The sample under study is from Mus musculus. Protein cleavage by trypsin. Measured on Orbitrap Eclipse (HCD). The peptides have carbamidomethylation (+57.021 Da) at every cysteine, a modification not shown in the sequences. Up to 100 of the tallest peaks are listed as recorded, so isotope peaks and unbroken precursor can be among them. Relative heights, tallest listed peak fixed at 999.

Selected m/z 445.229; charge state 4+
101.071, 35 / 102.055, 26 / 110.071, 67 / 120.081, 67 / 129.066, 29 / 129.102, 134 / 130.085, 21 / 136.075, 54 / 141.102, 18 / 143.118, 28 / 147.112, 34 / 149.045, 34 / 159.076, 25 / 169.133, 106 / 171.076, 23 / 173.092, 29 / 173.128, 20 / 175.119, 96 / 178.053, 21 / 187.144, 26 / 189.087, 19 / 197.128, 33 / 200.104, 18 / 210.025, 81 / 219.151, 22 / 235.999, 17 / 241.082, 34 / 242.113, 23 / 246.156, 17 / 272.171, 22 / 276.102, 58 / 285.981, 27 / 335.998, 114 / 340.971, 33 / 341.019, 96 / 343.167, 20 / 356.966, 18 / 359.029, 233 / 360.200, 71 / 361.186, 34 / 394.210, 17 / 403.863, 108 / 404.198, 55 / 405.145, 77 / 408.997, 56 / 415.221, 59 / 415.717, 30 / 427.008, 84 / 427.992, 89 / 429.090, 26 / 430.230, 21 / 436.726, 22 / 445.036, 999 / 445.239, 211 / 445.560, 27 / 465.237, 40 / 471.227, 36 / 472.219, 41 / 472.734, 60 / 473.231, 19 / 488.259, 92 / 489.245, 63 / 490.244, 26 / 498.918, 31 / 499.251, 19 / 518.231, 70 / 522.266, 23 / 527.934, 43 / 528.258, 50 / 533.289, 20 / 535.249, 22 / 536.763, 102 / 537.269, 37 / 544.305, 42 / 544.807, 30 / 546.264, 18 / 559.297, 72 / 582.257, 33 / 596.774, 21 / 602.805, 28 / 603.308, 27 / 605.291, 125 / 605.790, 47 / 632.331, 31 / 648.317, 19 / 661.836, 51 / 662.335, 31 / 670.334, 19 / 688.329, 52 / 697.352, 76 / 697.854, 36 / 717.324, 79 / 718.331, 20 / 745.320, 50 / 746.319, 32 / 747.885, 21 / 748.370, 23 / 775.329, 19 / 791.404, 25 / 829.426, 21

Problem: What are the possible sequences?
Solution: PVSTALHQDGSQERPR (secure)

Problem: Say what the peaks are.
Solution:
175.119 → y_1
272.171 → y_2
829.426 → y_7
415.221 → y_7^2+
472.734 → y_8^2+
536.763 → y_9^2+
605.291 → y_10^2+
403.863 → y_10^3+
661.836 → y_11^2+
697.352 → y_12^2+
465.237 → y_12^3+
747.885 → y_13^2+
498.918 → y_13^3+
791.404 → y_14^2+
527.934 → y_14^3+
197.128 → b_2
528.258 → y_9-NH3^2+
596.774 → y_10-NH3^2+
169.133 → a_2
101.071 → Q immonium
102.055 → E immonium
110.071 → H immonium
404.198 → y_10^3+ 13C
473.231 → y_8^2+ 13C
499.251 → y_13^3+ 13C
537.269 → y_9^2+ 13C
605.790 → y_10^2+ 13C
662.335 → y_11^2+ 13C
697.854 → y_12^2+ 13C